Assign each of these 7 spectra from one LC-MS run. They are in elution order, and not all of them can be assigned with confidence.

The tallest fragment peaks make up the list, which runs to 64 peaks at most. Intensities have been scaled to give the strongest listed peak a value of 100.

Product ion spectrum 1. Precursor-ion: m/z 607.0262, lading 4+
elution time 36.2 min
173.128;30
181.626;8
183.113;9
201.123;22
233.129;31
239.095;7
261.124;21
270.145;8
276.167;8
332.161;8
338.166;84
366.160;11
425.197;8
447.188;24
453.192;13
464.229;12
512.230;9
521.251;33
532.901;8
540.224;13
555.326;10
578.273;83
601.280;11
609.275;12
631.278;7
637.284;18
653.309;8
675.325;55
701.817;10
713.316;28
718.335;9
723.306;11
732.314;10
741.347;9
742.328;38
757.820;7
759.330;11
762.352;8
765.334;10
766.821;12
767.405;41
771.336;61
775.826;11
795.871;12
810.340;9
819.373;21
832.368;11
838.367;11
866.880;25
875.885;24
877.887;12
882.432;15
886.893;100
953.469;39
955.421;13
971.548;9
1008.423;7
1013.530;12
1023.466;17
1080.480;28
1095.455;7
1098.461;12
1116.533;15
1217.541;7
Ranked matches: unknown

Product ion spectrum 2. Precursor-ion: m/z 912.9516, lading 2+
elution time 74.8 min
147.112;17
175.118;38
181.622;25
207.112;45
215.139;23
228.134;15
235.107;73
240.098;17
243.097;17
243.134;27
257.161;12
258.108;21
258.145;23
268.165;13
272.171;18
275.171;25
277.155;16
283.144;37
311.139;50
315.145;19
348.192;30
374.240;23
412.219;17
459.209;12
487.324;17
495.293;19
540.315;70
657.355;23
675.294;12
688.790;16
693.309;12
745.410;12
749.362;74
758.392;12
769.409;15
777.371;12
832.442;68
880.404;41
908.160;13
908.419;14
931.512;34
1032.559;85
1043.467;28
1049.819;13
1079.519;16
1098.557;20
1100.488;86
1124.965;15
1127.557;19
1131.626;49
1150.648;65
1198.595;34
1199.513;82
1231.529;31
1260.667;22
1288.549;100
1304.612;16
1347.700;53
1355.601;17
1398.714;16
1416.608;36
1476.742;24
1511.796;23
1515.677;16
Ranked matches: unknown
Part of the spectrum fits: WQLTVATEQPELEGPK [z=2] - y1 147.11, b2 315.15, y7 769.41, y10 1127.56, y11 1198.60, y13 1398.71, y14 1511.80

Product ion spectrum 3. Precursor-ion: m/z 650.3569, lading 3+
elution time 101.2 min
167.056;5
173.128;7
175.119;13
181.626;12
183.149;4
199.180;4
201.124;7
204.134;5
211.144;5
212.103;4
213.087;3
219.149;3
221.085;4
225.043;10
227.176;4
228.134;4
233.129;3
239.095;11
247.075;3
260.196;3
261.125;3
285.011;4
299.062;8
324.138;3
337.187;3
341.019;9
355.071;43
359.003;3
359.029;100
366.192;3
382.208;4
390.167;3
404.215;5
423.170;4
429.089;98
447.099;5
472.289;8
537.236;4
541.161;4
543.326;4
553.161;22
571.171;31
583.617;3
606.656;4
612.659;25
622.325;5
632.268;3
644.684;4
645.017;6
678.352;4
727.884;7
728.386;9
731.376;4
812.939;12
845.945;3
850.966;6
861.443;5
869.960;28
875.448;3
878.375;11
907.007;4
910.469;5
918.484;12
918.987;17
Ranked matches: no peptide assigned

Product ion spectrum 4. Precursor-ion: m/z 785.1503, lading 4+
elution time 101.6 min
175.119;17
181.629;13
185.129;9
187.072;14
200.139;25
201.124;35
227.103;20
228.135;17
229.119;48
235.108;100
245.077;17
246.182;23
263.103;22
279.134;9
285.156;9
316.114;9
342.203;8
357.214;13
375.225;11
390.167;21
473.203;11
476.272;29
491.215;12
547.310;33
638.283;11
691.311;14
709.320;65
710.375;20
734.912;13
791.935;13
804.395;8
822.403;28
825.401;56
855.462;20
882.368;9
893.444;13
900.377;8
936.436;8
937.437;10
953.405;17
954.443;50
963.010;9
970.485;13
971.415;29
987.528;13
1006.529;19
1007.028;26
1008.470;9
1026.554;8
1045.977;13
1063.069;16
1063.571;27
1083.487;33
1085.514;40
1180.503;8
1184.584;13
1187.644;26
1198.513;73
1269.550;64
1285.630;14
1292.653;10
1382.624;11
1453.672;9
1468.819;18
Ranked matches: none found
Part of the spectrum fits: DFPEYTFAIADEEDYATEVK [z=3] - y2 246.18, b2 263.10, y3 375.23, y4 476.27, y5 547.31, y6 710.38, y7 825.40, b7 900.38, y8 954.44, b8 971.42, y9 1083.49, y10 1198.51, y11 1269.55, y12 1382.62, y13 1453.67

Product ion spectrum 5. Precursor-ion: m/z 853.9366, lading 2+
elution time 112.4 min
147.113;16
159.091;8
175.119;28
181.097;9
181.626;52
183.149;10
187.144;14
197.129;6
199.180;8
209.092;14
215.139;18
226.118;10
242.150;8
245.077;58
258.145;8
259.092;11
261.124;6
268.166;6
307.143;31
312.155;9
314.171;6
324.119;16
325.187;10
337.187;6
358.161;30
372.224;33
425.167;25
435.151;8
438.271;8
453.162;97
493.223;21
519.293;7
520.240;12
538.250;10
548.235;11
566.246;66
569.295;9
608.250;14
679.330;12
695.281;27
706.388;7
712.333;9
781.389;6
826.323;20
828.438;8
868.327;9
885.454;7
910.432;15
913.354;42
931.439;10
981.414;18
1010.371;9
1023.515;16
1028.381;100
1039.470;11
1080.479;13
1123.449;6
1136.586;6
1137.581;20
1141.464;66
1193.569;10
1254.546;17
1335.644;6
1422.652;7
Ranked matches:
* KVGSENKEEVLEMSK [about even]
Ions assigned:
- 147.11: y1
- 1335.64: y11
- 372.22: b4
- 268.17: b3-NH3

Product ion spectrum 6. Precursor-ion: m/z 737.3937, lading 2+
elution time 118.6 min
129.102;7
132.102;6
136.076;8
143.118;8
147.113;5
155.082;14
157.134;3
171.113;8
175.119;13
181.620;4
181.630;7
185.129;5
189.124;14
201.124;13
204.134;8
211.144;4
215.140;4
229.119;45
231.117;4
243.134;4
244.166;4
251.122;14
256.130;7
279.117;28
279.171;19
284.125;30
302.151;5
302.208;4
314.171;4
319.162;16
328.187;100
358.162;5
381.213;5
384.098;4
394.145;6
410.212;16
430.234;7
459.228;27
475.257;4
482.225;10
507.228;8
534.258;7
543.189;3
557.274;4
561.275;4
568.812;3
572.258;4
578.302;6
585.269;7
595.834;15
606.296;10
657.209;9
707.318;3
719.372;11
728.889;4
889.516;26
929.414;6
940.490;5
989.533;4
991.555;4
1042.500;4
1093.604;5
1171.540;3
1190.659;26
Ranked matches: not identified

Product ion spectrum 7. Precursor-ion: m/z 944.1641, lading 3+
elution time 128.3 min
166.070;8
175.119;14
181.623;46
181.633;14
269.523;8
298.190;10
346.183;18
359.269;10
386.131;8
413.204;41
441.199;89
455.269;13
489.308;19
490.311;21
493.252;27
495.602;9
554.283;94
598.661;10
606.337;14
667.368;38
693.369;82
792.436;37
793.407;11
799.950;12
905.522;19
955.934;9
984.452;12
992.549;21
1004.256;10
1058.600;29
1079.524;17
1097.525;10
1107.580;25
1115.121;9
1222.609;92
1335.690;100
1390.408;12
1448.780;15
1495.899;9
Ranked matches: unknown

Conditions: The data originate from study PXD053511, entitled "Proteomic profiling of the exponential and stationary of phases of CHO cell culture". The sample analysed here came from Cricetulus griseus. enzyme=trypsin. Tandem mass spectra were obtained on Orbitrap Eclipse by means of HCD fragmentation.